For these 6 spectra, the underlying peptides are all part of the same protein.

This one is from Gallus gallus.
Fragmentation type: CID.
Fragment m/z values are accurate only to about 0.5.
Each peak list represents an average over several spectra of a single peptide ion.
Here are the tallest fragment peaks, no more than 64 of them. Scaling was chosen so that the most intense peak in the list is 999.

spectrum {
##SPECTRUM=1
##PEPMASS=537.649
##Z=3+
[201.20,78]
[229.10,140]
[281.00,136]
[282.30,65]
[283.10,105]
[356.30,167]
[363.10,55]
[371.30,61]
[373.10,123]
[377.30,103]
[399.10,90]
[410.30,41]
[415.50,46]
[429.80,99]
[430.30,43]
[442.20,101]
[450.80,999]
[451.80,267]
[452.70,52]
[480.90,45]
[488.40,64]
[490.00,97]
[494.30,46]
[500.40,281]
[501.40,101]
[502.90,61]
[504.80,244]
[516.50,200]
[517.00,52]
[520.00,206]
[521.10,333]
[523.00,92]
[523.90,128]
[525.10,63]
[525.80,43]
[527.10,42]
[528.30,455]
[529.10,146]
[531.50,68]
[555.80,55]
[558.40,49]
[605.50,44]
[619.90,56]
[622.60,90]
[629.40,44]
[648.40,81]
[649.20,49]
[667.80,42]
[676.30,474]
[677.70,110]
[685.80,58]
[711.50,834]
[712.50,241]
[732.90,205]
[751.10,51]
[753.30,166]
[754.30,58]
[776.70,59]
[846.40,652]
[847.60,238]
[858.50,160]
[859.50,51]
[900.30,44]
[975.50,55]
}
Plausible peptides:
1. FPAVLPQM[Oxidation]PLQLIK | very strong, 99%
Identified fragments: {"b(8)(2+)": 450.80, "y(6)": 711.50, "b(12)(2+)": 676.30, "b(5)": 528.30, "y(6) 13C": 712.50, "b(13)(2+) or y(13)(2+)": 732.90, "y(6)(2+) or y(3)-17": 356.30, "b(7)": 753.30, "y(7)": 858.50, "b(7)(2+)": 377.30, "y(7)(2+)": 429.80, "y(11)(2+)": 648.40, "b(7) 13C": 754.30, "b(11)(2+)": 619.90, "b(10)(2+)": 555.80, "y(7) 13C": 859.50, "b(8)": 900.30}

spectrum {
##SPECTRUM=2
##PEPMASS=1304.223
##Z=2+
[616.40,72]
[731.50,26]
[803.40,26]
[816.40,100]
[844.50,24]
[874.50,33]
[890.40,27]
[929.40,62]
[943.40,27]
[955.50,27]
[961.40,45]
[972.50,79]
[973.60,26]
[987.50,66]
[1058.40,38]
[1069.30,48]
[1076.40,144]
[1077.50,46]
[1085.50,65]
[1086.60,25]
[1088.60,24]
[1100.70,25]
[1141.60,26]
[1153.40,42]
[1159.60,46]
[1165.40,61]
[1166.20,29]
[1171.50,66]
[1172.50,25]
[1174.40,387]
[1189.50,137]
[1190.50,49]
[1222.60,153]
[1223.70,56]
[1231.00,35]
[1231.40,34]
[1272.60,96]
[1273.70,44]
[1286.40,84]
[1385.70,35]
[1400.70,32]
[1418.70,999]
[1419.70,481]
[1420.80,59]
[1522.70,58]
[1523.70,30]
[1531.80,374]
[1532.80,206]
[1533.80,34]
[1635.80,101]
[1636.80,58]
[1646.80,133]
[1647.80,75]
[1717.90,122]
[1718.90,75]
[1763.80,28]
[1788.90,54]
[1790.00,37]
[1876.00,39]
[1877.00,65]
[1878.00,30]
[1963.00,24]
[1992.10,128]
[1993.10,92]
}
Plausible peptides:
1. FLPISSSSAADIPVHIQIDAITALK | very strong, 99%
Identified fragments: {"y(13)": 1418.70, "y(13) 13C": 1419.70, "y(23)(2+) or b(23)(2+)": 1174.40, "y(14)": 1531.80, "y(14) 13C": 1532.80, "y(11)": 1222.60, "b(11)": 1076.40, "b(12)": 1189.50, "y(15)": 1646.80, "b(19)": 1992.10, "y(16)": 1717.90, "b(16)": 1635.80, "b(19) 13C": 1993.10, "b(13)": 1286.40, "y(9)": 972.50, "y(16) 13C": 1718.90, "y(15) 13C": 1647.80, "y(6)": 616.40, "b(12)-18": 1171.50, "b(18)": 1877.00, "y(10)": 1085.50, "b(15)": 1522.70, "b(16) 13C": 1636.80, "y(11) 13C": 1223.70, "y(17)": 1788.90, "b(12) 13C": 1190.50, "b(11) 13C": 1077.50, "b(10)": 961.40, "y(18)": 1876.00, "b(11)-18": 1058.40, "y(17) 13C": 1790.00, "b(14)": 1385.70, "y(13)-18": 1400.70, "b(15) 13C": 1523.70, "b(18) 13C": 1878.00, "b(17)": 1763.80, "b(10)-18": 943.40, "y(9)-17": 955.50, "b(9)": 890.40, "y(9) 13C": 973.60, "y(10) 13C": 1086.60, "y(19)": 1963.00, "y(8)": 844.50}

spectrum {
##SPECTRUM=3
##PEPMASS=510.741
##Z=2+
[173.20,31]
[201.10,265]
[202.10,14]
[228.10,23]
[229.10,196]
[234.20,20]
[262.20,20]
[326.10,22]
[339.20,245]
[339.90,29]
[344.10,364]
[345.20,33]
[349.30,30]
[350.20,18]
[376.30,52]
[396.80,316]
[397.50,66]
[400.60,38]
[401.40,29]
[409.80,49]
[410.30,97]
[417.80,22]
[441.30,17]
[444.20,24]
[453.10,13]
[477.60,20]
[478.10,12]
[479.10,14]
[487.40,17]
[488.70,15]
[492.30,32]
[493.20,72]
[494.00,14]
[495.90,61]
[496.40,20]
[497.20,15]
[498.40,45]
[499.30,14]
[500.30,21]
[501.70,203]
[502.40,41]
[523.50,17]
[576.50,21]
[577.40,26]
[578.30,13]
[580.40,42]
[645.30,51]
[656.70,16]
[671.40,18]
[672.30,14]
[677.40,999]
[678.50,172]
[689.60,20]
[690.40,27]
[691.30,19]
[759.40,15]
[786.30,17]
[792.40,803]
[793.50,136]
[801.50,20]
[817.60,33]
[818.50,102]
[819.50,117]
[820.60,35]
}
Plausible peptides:
1. DIDPGFNSR | very strong, 99%
Identified fragments: {"y(6)": 677.40, "y(7)": 792.40, "b(3)": 344.10, "y(7)(2+)": 396.80, "a(2)": 201.10, "y(6)(2+)": 339.20, "parent-18(2+)": 501.70, "b(2)": 229.10, "y(6) 13C": 678.50, "y(7) 13C": 793.50, "a(8)": 818.50, "y(3)": 376.30, "b(6)": 645.30, "b(5)": 498.40, "y(5)": 580.40, "b(3)-18": 326.10, "y(2)": 262.20, "b(5) 13C": 499.30}

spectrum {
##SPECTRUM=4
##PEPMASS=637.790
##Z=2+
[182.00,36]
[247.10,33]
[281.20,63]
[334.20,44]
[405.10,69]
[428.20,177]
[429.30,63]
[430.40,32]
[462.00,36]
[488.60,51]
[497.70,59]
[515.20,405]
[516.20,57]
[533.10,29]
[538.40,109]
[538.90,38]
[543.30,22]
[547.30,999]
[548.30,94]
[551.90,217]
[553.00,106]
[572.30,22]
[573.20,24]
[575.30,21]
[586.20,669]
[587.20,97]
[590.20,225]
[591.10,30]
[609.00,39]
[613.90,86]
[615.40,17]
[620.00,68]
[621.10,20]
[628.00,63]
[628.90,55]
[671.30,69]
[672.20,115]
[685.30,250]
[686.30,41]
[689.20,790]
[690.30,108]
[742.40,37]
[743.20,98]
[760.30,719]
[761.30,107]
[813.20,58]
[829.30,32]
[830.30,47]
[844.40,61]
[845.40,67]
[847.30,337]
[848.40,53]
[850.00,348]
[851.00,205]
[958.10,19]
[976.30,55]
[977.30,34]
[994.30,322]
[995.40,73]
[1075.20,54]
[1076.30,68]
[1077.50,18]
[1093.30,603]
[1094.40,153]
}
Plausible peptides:
1. ESNMQVASFVY | very strong, 99%
Identified fragments: {"b(6)": 689.20, "b(7)": 760.30, "y(5)": 586.20, "b(10)": 1093.30, "y(4)": 515.20, "b(8)": 847.30, "b(9)": 994.30, "y(6)": 685.30, "b(5)": 590.20, "y(3)": 428.20, "b(10) 13C": 1094.40, "b(6)-17": 672.20, "b(6) 13C": 690.30, "b(7) 13C": 761.30, "b(7)-17": 743.20, "y(5) 13C": 587.20, "b(9) 13C": 995.40, "b(6)-18": 671.30, "y(3) 13C": 429.30, "y(2)": 281.20, "y(4) 13C": 516.20, "b(9)-18": 976.30, "b(8) 13C": 848.40, "b(8)-17": 830.30, "y(6) 13C": 686.30, "b(7)-18": 742.40, "y(1)": 182.00, "b(4)": 462.00, "b(8)-18": 829.30, "b(5) 13C": 591.10, "b(5)-17": 573.20, "b(5)-18": 572.30}

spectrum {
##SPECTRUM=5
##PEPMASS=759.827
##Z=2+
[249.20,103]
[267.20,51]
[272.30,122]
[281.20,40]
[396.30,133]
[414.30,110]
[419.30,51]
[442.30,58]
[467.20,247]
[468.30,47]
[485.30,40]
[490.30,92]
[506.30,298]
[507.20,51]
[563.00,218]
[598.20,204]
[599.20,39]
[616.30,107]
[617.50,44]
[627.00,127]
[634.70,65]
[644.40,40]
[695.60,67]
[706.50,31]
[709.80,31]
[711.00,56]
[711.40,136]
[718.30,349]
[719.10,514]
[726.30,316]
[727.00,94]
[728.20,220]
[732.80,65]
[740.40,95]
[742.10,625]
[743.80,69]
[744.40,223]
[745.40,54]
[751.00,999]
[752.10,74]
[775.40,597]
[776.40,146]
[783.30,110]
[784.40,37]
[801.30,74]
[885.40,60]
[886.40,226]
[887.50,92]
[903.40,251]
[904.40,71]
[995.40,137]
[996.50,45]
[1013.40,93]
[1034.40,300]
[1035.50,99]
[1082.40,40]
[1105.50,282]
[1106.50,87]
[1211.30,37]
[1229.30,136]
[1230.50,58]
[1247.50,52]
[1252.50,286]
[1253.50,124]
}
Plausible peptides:
1. EHFAMQGPDSM[Oxidation]PR | very strong, 99%
Identified fragments: {"parent-18(2+)": 751.00, "y(7)": 775.40, "y(6)": 718.30, "b(6)-18": 726.30, "y(9)": 1034.40, "y(4)": 506.30, "y(11)": 1252.50, "y(10)": 1105.50, "y(8)": 903.40, "b(4)-18": 467.20, "y(8)-17": 886.40, "b(6)": 744.40, "b(5)-18": 598.20, "y(7) 13C": 776.40, "b(9)-18": 995.40, "b(3)-18": 396.30, "y(11)(2+)": 627.00, "y(11) 13C": 1253.50, "y(2)": 272.30, "b(3)": 414.30, "b(7)-18": 783.30, "b(5)": 616.30, "b(2)-18": 249.20, "y(9) 13C": 1035.50, "b(9)": 1013.40, "y(8)-17 13C": 887.50, "y(10) 13C": 1106.50, "b(7)": 801.30, "y(8) 13C": 904.40, "y(8)-18": 885.40, "b(6) 13C": 745.40, "b(11)": 1247.50, "y(4) 13C": 507.20, "y(3)": 419.30, "b(2)": 267.20, "b(4)-18 13C": 468.30, "b(4)": 485.30, "b(10)-18": 1082.40}

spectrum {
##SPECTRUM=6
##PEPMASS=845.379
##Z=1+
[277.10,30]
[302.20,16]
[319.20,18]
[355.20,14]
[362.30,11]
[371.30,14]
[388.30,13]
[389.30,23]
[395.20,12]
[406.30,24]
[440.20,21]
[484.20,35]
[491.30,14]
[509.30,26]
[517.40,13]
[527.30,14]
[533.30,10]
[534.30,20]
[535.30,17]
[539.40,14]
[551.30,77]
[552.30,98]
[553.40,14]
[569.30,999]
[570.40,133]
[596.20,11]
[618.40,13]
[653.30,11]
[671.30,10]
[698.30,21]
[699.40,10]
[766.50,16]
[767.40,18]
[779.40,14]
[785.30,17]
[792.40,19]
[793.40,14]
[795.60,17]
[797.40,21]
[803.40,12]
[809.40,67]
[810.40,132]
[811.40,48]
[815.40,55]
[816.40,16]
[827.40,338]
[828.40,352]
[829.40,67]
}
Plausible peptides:
1. FEYSSGR | very strong, 99%
Identified fragments: {"y(5)": 569.30, "parent-17": 828.40, "parent-18": 827.40, "y(5) 13C": 570.40, "y(5)-17": 552.30, "b(4)-18": 509.30, "y(6)": 698.30, "y(5)-17 13C": 553.40, "y(6) 13C": 699.40}

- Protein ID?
  Vitellogenin-2 (VTG2, P02845).